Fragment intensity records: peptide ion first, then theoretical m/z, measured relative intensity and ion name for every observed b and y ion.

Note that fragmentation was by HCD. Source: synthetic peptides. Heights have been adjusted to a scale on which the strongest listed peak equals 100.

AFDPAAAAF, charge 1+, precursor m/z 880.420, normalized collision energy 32
[
Mz 166.086 h 5 ion y1;
Mz 219.113 h 14 ion b2;
Mz 237.123 h 13 ion y2;
Mz 334.140 h 58 ion b3;
Mz 379.198 h 4 ion y4;
Mz 431.193 h 30 ion b4;
Mz 450.235 h 3 ion y5;
Mz 502.230 h 48 ion b5;
Mz 547.287 h 43 ion y6;
Mz 573.267 h 96 ion b6;
Mz 644.304 h 100 ion b7;
Mz 715.341 h 38 ion b8
]

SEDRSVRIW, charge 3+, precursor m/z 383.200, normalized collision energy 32
[
Mz 205.097 h 11 ion y1;
Mz 217.082 h 6 ion b2;
Mz 318.181 h 3 ion y2;
Mz 408.746 h 39 ion y6^2;
Mz 415.709 h 8 ion b7^2;
Mz 466.259 h 100 ion y7^2;
Mz 474.282 h 12 ion y3;
Mz 488.210 h 2 ion b4;
Mz 530.780 h 88 ion y8^2;
Mz 573.351 h 6 ion y4;
Mz 575.242 h 1 ion b5;
Mz 660.383 h 19 ion y5
]

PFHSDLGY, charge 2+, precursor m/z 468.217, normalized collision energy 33
[
Mz 182.081 h 100 ion y1;
Mz 235.113 h 2 ion b4^2;
Mz 239.103 h 49 ion y2;
Mz 245.128 h 1 ion b2;
Mz 292.627 h 35 ion b5^2;
Mz 349.169 h 1 ion b6^2;
Mz 352.187 h 1 ion y3;
Mz 377.680 h 4 ion b7^2;
Mz 382.187 h 15 ion b3;
Mz 469.219 h 4 ion b4;
Mz 584.246 h 53 ion b5;
Mz 697.330 h 9 ion b6;
Mz 754.352 h 21 ion b7;
Mz 838.373 h 1 ion y7
]

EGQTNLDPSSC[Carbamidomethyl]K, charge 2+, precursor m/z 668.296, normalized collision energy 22
[
Mz 147.113 h 8 ion y1;
Mz 307.143 h 9 ion y2;
Mz 315.130 h 12 ion b3;
Mz 394.175 h 4 ion y3;
Mz 416.178 h 9 ion b4;
Mz 481.208 h 3 ion y4;
Mz 530.221 h 3 ion b5;
Mz 575.264 h 12 ion y10^2;
Mz 578.260 h 100 ion y5;
Mz 603.775 h 2 ion y11^2;
Mz 643.305 h 8 ion b6;
Mz 693.287 h 73 ion y6;
Mz 758.332 h 21 ion b7;
Mz 806.371 h 38 ion y7;
Mz 920.414 h 33 ion y8;
Mz 1021.462 h 31 ion y9
]

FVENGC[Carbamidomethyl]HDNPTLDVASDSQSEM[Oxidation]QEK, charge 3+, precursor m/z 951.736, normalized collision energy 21
[
Mz 147.113 h 13 ion y1;
Mz 247.144 h 6 ion b2;
Mz 276.155 h 9 ion y2;
Mz 376.187 h 3 ion b3;
Mz 404.214 h 10 ion y3;
Mz 448.195 h 2 ion y7^2;
Mz 490.230 h 2 ion b4;
Mz 491.711 h 1 ion y8^2;
Mz 549.224 h 1 ion y9^2;
Mz 551.249 h 13 ion y4;
Mz 592.740 h 9 ion y10^2;
Mz 628.259 h 15 ion y11^2;
Mz 636.259 h 16 ion b11^2;
Mz 677.793 h 8 ion y12^2;
Mz 680.292 h 12 ion y5;
Mz 692.801 h 16 ion b12^2;
Mz 735.307 h 5 ion y13^2;
Mz 750.315 h 100 ion b13^2;
Mz 767.324 h 38 ion y6;
Mz 791.849 h 11 ion y14^2;
Mz 799.849 h 56 ion b14^2;
Mz 835.367 h 53 ion b15^2;
Mz 878.883 h 16 ion b16^2;
Mz 890.899 h 8 ion y16^2;
Mz 895.383 h 16 ion y7;
Mz 936.397 h 24 ion b17^2;
Mz 947.920 h 1 ion y17^2;
Mz 959.368 h 3 ion b8;
Mz 979.913 h 13 ion b18^2;
Mz 982.415 h 31 ion y8;
Mz 1043.942 h 14 ion b19^2;
Mz 1073.411 h 16 ion b9;
Mz 1087.458 h 11 ion b20^2;
Mz 1097.442 h 29 ion y9;
Mz 1151.979 h 6 ion b21^2;
Mz 1182.489 h 1 ion y21^2;
Mz 1184.474 h 67 ion y10;
Mz 1225.497 h 5 ion b22^2;
Mz 1239.511 h 5 ion y22^2;
Mz 1255.511 h 60 ion y11;
Mz 1271.511 h 5 ion b11;
Mz 1289.526 h 5 ion b23^2;
Mz 1304.032 h 4 ion y23^2;
Mz 1354.048 h 10 ion b24^2;
Mz 1354.579 h 19 ion y12;
Mz 1384.595 h 7 ion b12;
Mz 1469.606 h 13 ion y13;
Mz 1499.622 h 6 ion b13;
Mz 1582.690 h 3 ion y14;
Mz 1598.690 h 7 ion b14;
Mz 1669.728 h 3 ion b15
]

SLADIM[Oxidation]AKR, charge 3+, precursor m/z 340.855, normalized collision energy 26
[
Mz 175.119 h 10 ion y1;
Mz 201.123 h 21 ion b2;
Mz 261.147 h 6 ion y4^2;
Mz 272.160 h 2 ion b3;
Mz 303.214 h 4 ion y2;
Mz 317.689 h 48 ion y5^2;
Mz 374.251 h 20 ion y3;
Mz 375.202 h 30 ion y6^2;
Mz 410.721 h 100 ion y7^2;
Mz 467.263 h 5 ion y8^2;
Mz 521.286 h 25 ion y4;
Mz 634.370 h 10 ion y5;
Mz 749.397 h 5 ion y6;
Mz 820.435 h 1 ion y7
]

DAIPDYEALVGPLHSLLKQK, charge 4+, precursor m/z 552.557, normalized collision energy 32
[
Mz 147.113 h 8 ion y1;
Mz 187.071 h 30 ion b2;
Mz 275.171 h 10 ion y2;
Mz 300.155 h 21 ion b3;
Mz 355.226 h 4 ion y9^3;
Mz 403.266 h 8 ion y3;
Mz 407.256 h 1 ion y11^3;
Mz 427.266 h 14 ion y7^2;
Mz 483.808 h 1 ion y8^2;
Mz 516.350 h 4 ion y4;
Mz 532.335 h 23 ion y9^2;
Mz 560.846 h 100 ion y10^2;
Mz 610.380 h 82 ion y11^2;
Mz 629.434 h 4 ion y5;
Mz 636.691 h 65 ion y17^3;
Mz 666.922 h 28 ion y12^2;
Mz 674.386 h 3 ion y18^3;
Mz 702.440 h 33 ion y13^2;
Mz 716.466 h 15 ion y6;
Mz 766.962 h 13 ion y14^2;
Mz 804.341 h 6 ion b7;
Mz 848.493 h 18 ion y15^2;
Mz 853.525 h 14 ion y7;
Mz 875.378 h 10 ion b8;
Mz 906.007 h 15 ion y16^2;
Mz 966.609 h 3 ion y8;
Mz 988.462 h 1 ion b9;
Mz 1063.662 h 4 ion y9;
Mz 1120.684 h 12 ion y10;
Mz 1219.752 h 4 ion y11
]